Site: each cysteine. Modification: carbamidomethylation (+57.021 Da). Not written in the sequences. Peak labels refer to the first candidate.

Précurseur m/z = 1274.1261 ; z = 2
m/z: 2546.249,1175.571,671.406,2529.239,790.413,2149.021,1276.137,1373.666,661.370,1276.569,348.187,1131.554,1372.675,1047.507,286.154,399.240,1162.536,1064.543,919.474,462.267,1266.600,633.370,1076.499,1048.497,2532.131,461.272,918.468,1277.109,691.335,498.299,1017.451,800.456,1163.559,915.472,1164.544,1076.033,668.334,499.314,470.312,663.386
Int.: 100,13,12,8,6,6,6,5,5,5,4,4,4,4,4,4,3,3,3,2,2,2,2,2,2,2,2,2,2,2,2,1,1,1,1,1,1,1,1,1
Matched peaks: 348.187 -> y3 | 461.272 -> y4 | 671.406 -> y6 | 800.456 -> y7 | 915.472 -> y8 | 1162.536 -> y10 | 1372.675 -> y12 | 2149.021 -> y18 | 1131.554 -> y19++ | 286.154 -> b2 | 399.240 -> b3 | 498.299 -> b4 | 661.370 -> b5 | 790.413 -> b6 | 918.468 -> b7 | 1047.507 -> b8 | 1175.571 -> b9 | 470.312 -> a4 | 633.370 -> a5 | 1373.666 -> y12 M+1
Best match: VWLVYEQEQPLSCDEPILSNK
Estimated confidence: confident
PTMs: only the fixed ones; Formula: C114H175N27O37S; Calculated monoisotopic mass: 2546.2363 Da; Cleavages seen: 14 of 20; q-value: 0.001; Protein's organism: Mus musculus; Termini: one end was not made by the enzyme; Order taken from the database: V1-W2, P10-L11, S12-C13, P16-I17, S19-K21

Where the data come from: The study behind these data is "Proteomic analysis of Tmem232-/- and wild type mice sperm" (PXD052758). The sample material stems from Mus musculus. The sample: material: sperm from caudal epididymis; time: 8 weeks old; multiplexed genotypes: Tmem232 knockout and wild type. Proteolysis was carried out with trypsin. Acquisition instrument: timsTOF Pro. Processing: isotope clusters collapsed and converted to charge 1; other peaks left as measured.